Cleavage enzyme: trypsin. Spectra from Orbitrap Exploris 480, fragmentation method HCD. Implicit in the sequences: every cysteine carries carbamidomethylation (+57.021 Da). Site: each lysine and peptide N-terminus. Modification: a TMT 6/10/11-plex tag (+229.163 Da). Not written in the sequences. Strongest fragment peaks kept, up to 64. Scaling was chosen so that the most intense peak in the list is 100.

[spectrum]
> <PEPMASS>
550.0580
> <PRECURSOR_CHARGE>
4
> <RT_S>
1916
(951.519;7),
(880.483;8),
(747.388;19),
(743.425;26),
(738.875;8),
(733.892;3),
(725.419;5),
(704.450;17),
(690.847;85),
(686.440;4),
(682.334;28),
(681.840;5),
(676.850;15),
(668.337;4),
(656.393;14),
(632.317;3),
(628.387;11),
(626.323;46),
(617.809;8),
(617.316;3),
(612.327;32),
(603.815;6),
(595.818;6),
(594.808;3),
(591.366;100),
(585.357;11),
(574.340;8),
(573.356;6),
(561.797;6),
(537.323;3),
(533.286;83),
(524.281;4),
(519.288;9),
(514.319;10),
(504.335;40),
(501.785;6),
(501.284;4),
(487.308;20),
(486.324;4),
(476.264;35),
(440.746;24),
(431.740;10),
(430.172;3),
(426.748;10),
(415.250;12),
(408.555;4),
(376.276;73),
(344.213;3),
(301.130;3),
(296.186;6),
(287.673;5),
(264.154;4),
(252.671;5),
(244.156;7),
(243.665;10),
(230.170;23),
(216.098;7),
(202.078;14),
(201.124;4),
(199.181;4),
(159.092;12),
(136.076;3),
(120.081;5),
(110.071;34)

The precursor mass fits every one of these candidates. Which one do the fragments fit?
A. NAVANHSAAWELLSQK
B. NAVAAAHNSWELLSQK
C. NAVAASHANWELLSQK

Select C (NAVAASHANWELLSQK).

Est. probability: 99%
Annotated peaks:
591.366  y3
690.847  b11++
533.286  b9++
376.276  y1
626.323  b10++
504.335  y2
476.264  b8++
110.071  imm(H)
682.334  b11-NH3++
743.425  b6
440.746  b7++
230.170  intact tag
487.308  y2-NH3
747.388  b12++
704.450  y4
656.393  b5
415.250  b2
159.092  imm(W)
585.357  b4
431.740  b7-H2O++
514.319  b3
738.875  b12-NH3++
880.483  b7
574.340  y3-NH3
617.809  b10-NH3++
951.519  b8
216.098  int(SQ)
244.156  y2-NH3++
573.356  y3-H2O
296.186  y3++
287.673  y3-NH3++
252.671  y2++
725.419  b6-H2O
681.840  b11-H2O++
201.124  int(LS)
686.440  y4-H2O
486.324  a3
524.281  b9-H2O++
430.172  int(NWE)
344.213  b1
617.316  b10-H2O++
301.130  int(NW)